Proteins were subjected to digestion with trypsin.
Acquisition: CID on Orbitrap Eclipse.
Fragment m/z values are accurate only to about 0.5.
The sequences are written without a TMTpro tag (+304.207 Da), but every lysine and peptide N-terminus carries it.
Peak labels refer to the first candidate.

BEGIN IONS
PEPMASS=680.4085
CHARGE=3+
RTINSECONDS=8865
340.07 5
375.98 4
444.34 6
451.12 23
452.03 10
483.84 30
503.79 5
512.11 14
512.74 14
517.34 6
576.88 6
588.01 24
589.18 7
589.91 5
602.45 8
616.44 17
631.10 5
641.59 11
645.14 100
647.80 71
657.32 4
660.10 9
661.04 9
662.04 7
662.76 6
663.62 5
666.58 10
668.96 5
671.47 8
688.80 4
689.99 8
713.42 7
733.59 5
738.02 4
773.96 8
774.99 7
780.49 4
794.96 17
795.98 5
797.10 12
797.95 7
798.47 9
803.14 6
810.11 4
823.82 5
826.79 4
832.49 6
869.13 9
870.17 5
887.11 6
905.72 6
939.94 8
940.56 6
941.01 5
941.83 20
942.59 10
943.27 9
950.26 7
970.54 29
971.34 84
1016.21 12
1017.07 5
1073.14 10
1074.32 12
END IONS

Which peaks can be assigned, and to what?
{"y1 +K": 451.12, "y2 +H": 588.01, "y7^2": 512.11, "b1 +A": 375.98, "b4 +IGD": 661.04, "b6 +II": 887.11, "b7 +E": 1016.21, "b8 +G": 1073.14, "b13^2": 794.96, "y5 or b6-H2O": 869.13, "y2 13C": 589.18, "b7 13C": 1017.07}

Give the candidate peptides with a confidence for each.
AIGDIIEGPPLAHK
Confidence: 99%